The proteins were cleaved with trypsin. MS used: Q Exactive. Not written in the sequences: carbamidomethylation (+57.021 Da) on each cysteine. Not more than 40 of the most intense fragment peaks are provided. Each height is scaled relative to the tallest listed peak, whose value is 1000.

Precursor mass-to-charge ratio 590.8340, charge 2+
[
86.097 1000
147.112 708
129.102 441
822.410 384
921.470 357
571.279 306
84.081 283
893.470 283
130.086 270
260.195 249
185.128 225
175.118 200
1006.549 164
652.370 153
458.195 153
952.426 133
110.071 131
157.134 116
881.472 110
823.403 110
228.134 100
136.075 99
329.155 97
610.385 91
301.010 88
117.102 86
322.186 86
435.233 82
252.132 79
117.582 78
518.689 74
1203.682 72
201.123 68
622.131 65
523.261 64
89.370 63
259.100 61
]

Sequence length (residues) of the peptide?
Number of residues: 11.

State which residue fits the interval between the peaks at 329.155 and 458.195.
Spacing 129.040 -> glutamate (E), residue mass 129.043.

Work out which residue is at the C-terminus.
The residue is lysine (K).

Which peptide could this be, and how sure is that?
RGDELPPGVIK (prob. 99%)

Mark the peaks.
84.081 -> imm. K-NH3, 86.097 -> imm. L/I, 129.102 -> y1-H2O, 130.086 -> y1-NH3, 147.112 -> y1, 252.132 -> int(PPG), 260.195 -> y2, 329.155 -> b3, 458.195 -> b4, 571.279 -> b5, 610.385 -> y6, 822.410 -> b8, 921.470 -> b9, 1006.549 -> y10-H2O

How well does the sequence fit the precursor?
The m/z should be 590.8379 in theory, so the error is -6.5 ppm.